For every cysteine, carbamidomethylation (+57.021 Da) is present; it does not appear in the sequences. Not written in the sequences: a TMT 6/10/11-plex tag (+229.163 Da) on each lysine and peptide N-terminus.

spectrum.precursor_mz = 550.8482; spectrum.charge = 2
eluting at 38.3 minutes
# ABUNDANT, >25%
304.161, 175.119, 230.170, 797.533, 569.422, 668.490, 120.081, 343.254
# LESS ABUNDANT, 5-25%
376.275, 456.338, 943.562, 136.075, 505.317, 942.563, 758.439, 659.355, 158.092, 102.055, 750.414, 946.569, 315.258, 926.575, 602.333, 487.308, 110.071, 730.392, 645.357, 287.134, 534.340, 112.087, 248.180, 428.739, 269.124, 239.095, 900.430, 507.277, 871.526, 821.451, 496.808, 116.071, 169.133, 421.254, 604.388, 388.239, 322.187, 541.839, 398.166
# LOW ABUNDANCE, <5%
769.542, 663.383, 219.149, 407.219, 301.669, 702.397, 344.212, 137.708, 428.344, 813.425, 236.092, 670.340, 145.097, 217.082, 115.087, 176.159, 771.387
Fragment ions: 175.119 = y1, 304.161 = y2, 645.357 = y5, 758.439 = y6, 343.254 = b1, 456.338 = b2, 569.422 = b3, 668.490 = b4, 797.533 = b5, 926.575 = b6, 158.092 = y1-NH3, 287.134 = y2-NH3, 315.258 = a1, 428.344 = a2, 769.542 = a5, 541.839 = parent-H2O²⁺, 102.055 = immonium E, 112.087 = immonium R-NH3, 230.170 = whole tag
Call: LILVEER (confidence 98%)
Molecular formula: C47[13C]4H90N11[15N]O14
Calculated mass: 1099.6804 Da
Mass error: +1.3 ppm
Explained intensity: 57%
Bonds covered: 6 of 6
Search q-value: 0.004
From protein: Periplasmic chaperone PpiD (DQK91_00200, A0A6P1ZM27)
Protein's organism: Oceanidesulfovibrio marinus
Precursor neutral mass: 1099.682 Da

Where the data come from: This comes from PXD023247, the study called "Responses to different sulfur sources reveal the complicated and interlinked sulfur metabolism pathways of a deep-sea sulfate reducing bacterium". The sample was sourced from Oceanidesulfovibrio marinus. enzyme=trypsin. The peptide ions were fragmented by HCD; the mass spectrometer was Q Exactive Plus.